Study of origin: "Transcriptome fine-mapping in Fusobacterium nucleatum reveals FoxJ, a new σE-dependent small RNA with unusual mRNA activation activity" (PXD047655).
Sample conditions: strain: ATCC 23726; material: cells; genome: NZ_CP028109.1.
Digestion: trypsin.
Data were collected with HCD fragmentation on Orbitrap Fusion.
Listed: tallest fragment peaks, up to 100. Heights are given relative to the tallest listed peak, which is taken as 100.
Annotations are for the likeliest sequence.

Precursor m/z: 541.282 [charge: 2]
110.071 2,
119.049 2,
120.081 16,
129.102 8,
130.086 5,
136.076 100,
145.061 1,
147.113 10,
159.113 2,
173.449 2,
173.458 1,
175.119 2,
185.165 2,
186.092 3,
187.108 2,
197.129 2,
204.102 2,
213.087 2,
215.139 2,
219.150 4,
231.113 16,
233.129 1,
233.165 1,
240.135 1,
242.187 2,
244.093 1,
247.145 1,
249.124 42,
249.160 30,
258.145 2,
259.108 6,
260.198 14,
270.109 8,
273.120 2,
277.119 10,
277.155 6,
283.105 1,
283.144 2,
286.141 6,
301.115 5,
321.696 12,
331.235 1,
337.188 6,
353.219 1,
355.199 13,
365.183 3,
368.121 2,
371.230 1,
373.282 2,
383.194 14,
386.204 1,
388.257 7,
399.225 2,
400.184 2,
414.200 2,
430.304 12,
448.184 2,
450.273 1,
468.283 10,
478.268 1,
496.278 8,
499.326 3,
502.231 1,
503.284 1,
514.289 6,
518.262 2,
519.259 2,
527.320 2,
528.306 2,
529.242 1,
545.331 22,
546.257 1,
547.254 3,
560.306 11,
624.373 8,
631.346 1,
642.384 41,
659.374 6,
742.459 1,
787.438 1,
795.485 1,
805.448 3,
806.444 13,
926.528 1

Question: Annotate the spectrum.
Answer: y1 147.11; y2 260.20; y3 373.28; y4 430.30; y5 545.33; y6 642.38; y6 2+ 321.70; y7 805.45; b2 277.12; y1-H2O 129.10; y1-NH3 130.09; y2-H2O 242.19; y5-NH3 528.31; b2-H2O 259.11; a2 249.12; int. PN[+0.9840] 213.09; int. PN[+0.9840]G 270.11; int. N[+0.9840]GI 286.14; int. PN[+0.9840]GI 383.19; int. N[+0.9840]GIL 399.23; int. PN[+0.9840]GIL 496.28; Imm-F 120.08; Imm-Y 136.08

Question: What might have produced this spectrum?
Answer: EFYPN[+0.9840]GILK, firm

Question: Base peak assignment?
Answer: m/z 136.076 is due to Imm-Y, that is, the immonium ion of tyrosine.

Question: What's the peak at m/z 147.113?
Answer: Assignment for m/z 147.113: y1, i.e. the last residue (K), charge 1+.

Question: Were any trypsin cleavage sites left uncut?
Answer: None present.

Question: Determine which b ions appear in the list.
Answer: b2.